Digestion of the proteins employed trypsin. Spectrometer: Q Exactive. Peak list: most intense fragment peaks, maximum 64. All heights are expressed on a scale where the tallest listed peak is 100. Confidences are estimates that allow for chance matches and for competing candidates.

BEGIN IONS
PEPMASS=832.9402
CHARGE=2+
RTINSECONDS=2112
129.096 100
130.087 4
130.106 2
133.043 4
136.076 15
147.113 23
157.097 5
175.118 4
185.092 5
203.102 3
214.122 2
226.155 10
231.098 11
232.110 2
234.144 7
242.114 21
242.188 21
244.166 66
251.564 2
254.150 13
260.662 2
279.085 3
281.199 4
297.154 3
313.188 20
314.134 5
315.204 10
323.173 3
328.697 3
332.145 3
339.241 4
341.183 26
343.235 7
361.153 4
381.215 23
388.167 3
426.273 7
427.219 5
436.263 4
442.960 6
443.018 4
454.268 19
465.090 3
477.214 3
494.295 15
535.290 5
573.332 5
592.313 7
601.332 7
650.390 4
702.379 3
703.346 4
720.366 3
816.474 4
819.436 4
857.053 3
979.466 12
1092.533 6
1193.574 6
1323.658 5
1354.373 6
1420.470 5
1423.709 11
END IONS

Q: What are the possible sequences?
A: LKTETLC(+57.02)VQGGYAPK
Assignment confidence: 99%

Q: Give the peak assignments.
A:
147.113  y1 +K
244.166  y2 +P
315.204  y3 +A
535.290  y5 +GY
592.313  y6 +G
720.366  y7 +Q
819.436  y8 +V
979.466  y9 +C(+57.02)
1092.533  y10 +L
1423.709  y13 +TET
242.188  b2 +LK
343.235  b3 +T
573.332  b5 +ET
130.087  y1-NH3
226.155  y2-H2O
703.346  y7-NH3
454.268  b4-H2O
314.134  internal-TET-H2O
332.145  internal-TET
388.167  internal-C(+57.02)VQ
133.043  imm. C(cam)
136.076  imm. Y

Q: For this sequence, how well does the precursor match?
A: The m/z should be 832.9374 in theory, so the error is +3.3 ppm.

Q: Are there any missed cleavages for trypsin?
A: Missed cleavages: 1; C-terminal to K2.